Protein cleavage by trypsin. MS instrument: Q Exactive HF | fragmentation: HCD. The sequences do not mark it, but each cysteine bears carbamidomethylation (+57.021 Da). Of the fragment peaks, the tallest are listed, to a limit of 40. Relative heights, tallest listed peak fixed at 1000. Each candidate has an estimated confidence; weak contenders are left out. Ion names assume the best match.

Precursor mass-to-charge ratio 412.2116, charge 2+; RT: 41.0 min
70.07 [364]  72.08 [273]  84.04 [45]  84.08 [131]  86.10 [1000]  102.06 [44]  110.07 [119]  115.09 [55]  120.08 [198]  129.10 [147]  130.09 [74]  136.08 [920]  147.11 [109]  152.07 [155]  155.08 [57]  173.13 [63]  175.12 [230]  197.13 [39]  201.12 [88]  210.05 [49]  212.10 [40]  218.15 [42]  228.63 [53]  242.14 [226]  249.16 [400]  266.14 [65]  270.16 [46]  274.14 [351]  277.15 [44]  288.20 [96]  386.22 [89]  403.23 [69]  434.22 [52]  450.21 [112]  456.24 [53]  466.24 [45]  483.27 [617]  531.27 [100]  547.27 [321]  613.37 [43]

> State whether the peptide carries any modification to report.
Yes. Mods: oxidation on M5.

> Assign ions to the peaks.
175.12 = y1; 450.21 = y4; 547.27 = y5; 274.14 = y5²⁺; 277.15 = b2; 386.22 = y4-CH4SO; 483.27 = y5-CH4SO; 242.14 = y5-CH4SO²⁺; 249.16 = a2; 155.08 = internal PG; 70.07 = imm. P; 86.10 = imm. L/I; 136.08 = imm. Y

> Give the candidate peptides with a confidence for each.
{"IYPGM(ox)AR": 0.90}